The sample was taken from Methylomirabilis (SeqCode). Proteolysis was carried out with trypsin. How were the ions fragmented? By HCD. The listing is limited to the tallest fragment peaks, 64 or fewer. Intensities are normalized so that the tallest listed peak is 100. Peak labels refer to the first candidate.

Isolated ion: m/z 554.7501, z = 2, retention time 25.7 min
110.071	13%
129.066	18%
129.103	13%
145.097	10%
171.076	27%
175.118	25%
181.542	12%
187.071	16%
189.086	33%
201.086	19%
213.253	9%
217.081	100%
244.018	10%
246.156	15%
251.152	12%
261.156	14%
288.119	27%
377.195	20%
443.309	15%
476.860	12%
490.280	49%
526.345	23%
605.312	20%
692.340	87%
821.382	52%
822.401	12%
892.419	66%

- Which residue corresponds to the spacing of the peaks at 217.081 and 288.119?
  Spacing 71.038 -> alanine (A), residue mass 71.037.

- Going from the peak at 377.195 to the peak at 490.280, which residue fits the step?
  A gap of 113.085 fits leucine or isoleucine (L/I), residue mass 113.084.

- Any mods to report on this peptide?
  None to report.

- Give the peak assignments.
  y1 175.118
internal-DA 187.071
a2 189.086
internal-AE 201.086
b2 217.081
y2 246.156
b3 288.119
y3 377.195
y4 490.280
y5 605.312
y6 692.340
y7 821.382
y8 892.419

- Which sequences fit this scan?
  TDAESDLMAR - very high

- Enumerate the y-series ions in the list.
  y1, y2, y3, y4, y5, y6, y7 and y8.